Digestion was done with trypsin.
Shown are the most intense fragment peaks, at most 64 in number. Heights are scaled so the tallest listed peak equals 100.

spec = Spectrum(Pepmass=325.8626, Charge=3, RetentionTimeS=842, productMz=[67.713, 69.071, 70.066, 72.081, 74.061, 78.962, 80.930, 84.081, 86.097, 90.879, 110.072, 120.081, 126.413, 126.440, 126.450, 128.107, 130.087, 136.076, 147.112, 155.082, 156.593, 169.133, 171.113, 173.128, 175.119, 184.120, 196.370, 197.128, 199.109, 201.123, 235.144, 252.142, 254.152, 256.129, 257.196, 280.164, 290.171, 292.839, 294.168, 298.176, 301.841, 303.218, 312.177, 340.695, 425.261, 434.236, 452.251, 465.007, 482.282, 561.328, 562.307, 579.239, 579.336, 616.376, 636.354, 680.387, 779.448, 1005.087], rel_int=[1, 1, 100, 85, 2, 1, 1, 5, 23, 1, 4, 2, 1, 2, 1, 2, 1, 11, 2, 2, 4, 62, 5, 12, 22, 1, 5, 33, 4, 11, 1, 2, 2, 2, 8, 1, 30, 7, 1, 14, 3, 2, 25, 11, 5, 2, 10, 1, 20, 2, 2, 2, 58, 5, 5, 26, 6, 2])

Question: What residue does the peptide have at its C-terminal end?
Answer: R, that is, arginine.

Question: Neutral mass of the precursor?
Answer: Multiplying (m/z − 1.00728) by 3 gives a neutral mass of 974.566 Da.

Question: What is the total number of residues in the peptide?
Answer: It has 9 residues.

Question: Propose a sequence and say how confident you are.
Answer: VPVTPGIHR
Confidence in the match: 0.99
Runners-up: none close

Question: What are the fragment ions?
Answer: [(70.066, "Imm-P"), (72.081, "Imm-V"), (74.061, "Imm-T"), (86.097, "Imm-L/I"), (110.072, "Imm-H"), (155.082, "internal-PG"), (156.593, "y2^2+"), (169.133, "a2"), (171.113, "internal-GI"), (173.128, "internal-VT-CO"), (175.119, "y1"), (197.128, "b2"), (199.109, "internal-TP"), (201.123, "internal-VT"), (256.129, "internal-TPG"), (280.164, "internal-PVT-H2O"), (290.171, "y5^2+"), (292.839, "y8^3+"), (294.168, "y2-H2O"), (298.176, "internal-PVT"), (312.177, "y2"), (340.695, "y6^2+"), (425.261, "y3"), (452.251, "internal-PVTPG"), (482.282, "y4"), (562.307, "y5-NH3"), (579.336, "y5"), (680.387, "y6"), (779.448, "y7")]